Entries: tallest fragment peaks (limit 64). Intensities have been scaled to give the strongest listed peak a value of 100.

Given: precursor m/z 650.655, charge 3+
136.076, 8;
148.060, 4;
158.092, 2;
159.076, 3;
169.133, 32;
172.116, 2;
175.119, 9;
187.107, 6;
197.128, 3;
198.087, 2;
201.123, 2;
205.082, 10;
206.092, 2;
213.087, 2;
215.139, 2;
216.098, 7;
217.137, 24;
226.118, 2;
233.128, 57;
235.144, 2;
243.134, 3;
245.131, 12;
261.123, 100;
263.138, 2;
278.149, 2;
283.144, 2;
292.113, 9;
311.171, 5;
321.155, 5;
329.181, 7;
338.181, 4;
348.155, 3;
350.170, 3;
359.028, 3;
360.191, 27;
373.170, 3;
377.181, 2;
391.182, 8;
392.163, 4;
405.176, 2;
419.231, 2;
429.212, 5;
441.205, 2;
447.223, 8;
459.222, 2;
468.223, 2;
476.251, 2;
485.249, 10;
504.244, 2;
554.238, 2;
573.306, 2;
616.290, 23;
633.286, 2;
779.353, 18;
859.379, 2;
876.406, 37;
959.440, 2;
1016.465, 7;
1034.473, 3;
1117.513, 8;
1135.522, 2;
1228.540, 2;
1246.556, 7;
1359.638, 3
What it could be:
1. IMLSQLETGTPYMFYR 0.99
Molecular formula: C89H136N20O25S2 | Theoretical neutral mass: 1948.9427 Da | Share of listed intensity explained: 38% | Observed mass: 1948.943 Da
Peak annotations:
136.076, 8 "immonium Y";
148.060, 4 "none";
158.092, 2 "y1-NH3";
159.076, 3 "none";
169.133, 32 "none";
172.116, 2 "none";
175.119, 9 "y1";
187.107, 6 "none";
197.128, 3 "none";
198.087, 2 "none";
201.123, 2 "none";
205.082, 10 "none";
206.092, 2 "none";
213.087, 2 "none";
215.139, 2 "none";
216.098, 7 "none";
217.137, 24 "a2";
226.118, 2 "none";
233.128, 57 "none";
235.144, 2 "none";
243.134, 3 "none";
245.131, 12 "b2";
261.123, 100 "none";
263.138, 2 "none";
278.149, 2 "none";
283.144, 2 "none";
292.113, 9 "none";
311.171, 5 "LSQ-H2O internal";
321.155, 5 "y2-NH3";
329.181, 7 "LSQ internal";
338.181, 4 "y2";
348.155, 3 "none";
350.170, 3 "none";
359.028, 3 "none";
360.191, 27 "none";
373.170, 3 "none";
377.181, 2 "none";
391.182, 8 "none";
392.163, 4 "PYM internal";
405.176, 2 "none";
419.231, 2 "none";
429.212, 5 "none";
441.205, 2 "none";
447.223, 8 "none";
459.222, 2 "none";
468.223, 2 "y3-NH3";
476.251, 2 "none";
485.249, 10 "y3";
504.244, 2 "none";
554.238, 2 "none";
573.306, 2 "b5";
616.290, 23 "y4";
633.286, 2 "none";
779.353, 18 "y5";
859.379, 2 "y6-NH3";
876.406, 37 "y6";
959.440, 2 "y7-H2O";
1016.465, 7 "y8-H2O";
1034.473, 3 "y8";
1117.513, 8 "y9-H2O";
1135.522, 2 "y9";
1228.540, 2 "none";
1246.556, 7 "y10-H2O";
1359.638, 3 "y11-H2O"

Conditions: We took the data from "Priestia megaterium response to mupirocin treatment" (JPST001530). Species: Priestia megaterium NBRC 15308 = ATCC 14581. The sample: strain: NBRC 15308 (ATCC 14581). Protease used: trypsin. Acquisition was done on Q Exactive.